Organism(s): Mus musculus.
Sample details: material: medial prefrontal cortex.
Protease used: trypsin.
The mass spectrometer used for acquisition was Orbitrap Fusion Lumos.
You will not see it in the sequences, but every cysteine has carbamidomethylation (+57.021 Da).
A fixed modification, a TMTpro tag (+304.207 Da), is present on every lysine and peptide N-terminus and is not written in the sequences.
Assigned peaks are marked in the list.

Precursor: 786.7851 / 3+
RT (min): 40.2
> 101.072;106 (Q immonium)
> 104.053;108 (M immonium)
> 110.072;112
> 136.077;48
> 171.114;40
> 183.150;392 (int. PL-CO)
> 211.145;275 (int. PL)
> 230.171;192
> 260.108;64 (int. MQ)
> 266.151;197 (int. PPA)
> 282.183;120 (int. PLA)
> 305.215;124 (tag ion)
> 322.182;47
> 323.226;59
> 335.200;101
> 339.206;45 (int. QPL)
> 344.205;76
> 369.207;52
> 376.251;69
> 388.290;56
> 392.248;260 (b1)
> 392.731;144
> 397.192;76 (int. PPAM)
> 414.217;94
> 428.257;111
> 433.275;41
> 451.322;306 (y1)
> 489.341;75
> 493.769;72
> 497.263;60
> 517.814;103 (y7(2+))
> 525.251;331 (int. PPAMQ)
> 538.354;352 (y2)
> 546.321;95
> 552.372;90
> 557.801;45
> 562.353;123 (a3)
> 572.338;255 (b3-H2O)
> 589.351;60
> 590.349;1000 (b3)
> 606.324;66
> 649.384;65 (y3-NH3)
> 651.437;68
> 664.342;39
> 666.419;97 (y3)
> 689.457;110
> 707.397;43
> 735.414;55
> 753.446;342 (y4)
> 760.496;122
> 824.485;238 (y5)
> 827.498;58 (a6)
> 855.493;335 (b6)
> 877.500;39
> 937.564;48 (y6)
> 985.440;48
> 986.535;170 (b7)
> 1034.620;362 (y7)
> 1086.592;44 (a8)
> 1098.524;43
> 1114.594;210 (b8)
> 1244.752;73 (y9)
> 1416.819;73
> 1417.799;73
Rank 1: SPTPPAMQPLPLASQSK
Posterior probability: 99%
Modifications: only the fixed ones
Formula: C93[13C]14H178N22[15N]4O30S
Theoretical neutral mass: 2357.3274 Da
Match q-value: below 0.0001
Observed mass: 2357.333 Da